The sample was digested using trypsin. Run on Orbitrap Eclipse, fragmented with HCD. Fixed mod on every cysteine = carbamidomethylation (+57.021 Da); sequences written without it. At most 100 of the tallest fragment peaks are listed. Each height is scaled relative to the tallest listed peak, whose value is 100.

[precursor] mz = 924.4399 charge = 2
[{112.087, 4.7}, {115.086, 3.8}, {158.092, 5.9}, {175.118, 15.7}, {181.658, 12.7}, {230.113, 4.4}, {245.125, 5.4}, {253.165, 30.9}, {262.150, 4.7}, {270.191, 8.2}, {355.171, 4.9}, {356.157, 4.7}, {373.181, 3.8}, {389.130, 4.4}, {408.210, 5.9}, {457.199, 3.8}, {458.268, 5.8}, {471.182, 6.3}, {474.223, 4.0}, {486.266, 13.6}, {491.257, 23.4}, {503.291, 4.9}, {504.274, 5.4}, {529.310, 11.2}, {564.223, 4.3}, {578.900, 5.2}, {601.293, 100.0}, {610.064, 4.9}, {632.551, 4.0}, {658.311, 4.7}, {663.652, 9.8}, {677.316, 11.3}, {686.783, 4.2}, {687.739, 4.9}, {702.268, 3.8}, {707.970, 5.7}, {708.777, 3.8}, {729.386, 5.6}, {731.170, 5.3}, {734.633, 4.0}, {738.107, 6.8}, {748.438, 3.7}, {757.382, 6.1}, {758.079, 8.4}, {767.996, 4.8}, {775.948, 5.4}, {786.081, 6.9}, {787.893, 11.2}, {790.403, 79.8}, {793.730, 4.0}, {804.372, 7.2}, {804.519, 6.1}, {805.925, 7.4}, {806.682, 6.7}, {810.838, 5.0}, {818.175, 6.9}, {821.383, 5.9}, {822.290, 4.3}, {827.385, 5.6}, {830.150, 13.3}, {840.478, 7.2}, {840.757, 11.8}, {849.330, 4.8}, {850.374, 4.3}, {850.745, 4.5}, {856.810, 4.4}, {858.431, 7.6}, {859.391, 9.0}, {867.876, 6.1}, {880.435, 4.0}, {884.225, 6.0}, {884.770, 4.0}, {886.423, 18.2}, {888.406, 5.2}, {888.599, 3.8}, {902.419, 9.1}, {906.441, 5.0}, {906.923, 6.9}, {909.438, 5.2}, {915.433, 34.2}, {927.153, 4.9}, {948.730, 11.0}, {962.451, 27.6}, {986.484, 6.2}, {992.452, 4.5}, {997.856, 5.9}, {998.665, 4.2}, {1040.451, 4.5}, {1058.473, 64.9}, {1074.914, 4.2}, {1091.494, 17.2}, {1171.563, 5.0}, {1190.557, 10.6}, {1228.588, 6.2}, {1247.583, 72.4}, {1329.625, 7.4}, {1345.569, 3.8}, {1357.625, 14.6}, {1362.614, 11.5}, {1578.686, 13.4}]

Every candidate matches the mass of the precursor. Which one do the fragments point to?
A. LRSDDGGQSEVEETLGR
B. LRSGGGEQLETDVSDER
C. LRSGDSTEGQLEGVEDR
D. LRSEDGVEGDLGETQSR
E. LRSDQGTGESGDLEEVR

Choice D, LRSEDGVEGDLGETQSR. Compare the matched b and y ions: 3 for A, 3 for B, 3 for C, 21 for D and 4 for E.

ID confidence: confident, 99%
Assignments: 601.293 b5; 790.403 y7; 1247.583 y12; 1058.473 b10; 915.433 p-H2O++; 253.165 b2-NH3; 962.451 y9; 491.257 y4; 886.423 b8; 1091.494 y10; 175.118 y1; 1357.625 b13; 486.266 b4; 1578.686 y15; 1362.614 y13; 677.316 y6; 1190.557 y11; 859.391 y16-NH3++; 270.191 b2; 858.431 a8; 1329.625 a13; 1228.588 b12; 757.382 b7; 158.092 y1-NH3; 458.268 a4; 729.386 a7; 245.125 y2-NH3; 888.406 y8-NH3; 1171.563 b11; 112.087 imm R-NH3; 262.150 y2; 658.311 b6; 230.113 internal TQ; 389.130 internal SEDG; 373.181 y3-NH3